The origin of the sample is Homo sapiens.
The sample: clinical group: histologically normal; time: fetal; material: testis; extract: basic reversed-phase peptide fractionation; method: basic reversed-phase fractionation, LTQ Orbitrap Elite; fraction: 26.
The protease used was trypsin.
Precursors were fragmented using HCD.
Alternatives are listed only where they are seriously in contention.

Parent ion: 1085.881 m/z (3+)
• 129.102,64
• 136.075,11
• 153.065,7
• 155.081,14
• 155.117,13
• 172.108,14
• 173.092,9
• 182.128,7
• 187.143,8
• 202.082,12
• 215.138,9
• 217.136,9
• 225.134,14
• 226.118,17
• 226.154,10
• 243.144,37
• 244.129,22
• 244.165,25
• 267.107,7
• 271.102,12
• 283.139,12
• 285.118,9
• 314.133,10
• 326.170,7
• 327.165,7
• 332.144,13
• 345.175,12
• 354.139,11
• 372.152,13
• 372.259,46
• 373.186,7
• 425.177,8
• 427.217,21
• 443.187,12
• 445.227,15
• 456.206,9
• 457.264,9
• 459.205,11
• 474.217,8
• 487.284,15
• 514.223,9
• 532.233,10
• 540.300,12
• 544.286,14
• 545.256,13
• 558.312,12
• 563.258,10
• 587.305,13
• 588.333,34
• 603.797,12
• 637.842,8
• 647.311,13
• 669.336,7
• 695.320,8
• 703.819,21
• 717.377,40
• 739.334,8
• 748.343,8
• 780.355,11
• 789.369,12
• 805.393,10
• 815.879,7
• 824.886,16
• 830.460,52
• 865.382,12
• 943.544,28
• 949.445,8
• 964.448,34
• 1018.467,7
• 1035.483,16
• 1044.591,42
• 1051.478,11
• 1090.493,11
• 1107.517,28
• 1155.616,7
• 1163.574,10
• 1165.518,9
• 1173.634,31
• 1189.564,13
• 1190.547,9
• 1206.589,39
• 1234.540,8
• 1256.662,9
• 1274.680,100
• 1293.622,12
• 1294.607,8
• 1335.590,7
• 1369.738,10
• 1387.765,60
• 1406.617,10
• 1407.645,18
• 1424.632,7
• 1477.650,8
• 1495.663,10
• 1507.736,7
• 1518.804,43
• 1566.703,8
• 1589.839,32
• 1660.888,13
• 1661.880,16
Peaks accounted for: 244.165 y2, 372.259 y3, 487.284 y4, 588.333 y5, 717.377 y6, 830.460 y7, 943.544 y8, 1044.591 y9, 1173.634 y10, 1274.680 y11, 637.842 y11^2+, 1387.765 y12, 1518.804 y13, 1589.839 y14, 1660.888 y15, 172.108 b1, 243.144 b2, 544.286 b5, 805.393 b8, 949.445 b10, 1107.517 b12, 1206.589 b13, 603.797 b13^2+, 1293.622 b14, 647.311 b14^2+, 129.102 y1-H2O, 226.154 y2-H2O, 1155.616 y10-H2O, 1256.662 y11-H2O, 225.134 b2-H2O, 226.118 b2-NH3, 1018.467 b11-H2O, 1090.493 b12-NH3, 545.256 b12-H2O^2+, 1189.564 b13-NH3, 739.334 b17-NH3^2+, 789.369 b18-H2O^2+, 824.886 b19-H2O^2+, 155.081 internal PG, 173.092 internal TA, 187.143 internal IT-CO, 202.082 internal SGG, 215.138 internal IT, 244.129 internal DK, 314.133 internal TET-H2O, 327.165 internal TDK-H2O, 332.144 internal TET, 345.175 internal TDK, 373.186 internal APGF, 445.227 internal ITET, 457.264 internal ETII, 459.205 internal IETD, 474.217 internal ETDK, 563.258 internal PGFGGF, 1661.880 y15 isotope
Peptide call: [Carbamyl]-KAPGFGGFGSSAVSGGSTAAMITETIIETDKPK, secure
Theoretical neutral mass: 3254.6129 Da
Explained intensity: 70%
Cleavages seen: 22 of 32
From protein: Coatomer subunit delta (ARCN1, P48444)
Protein positions: 179-211
Organism: Homo sapiens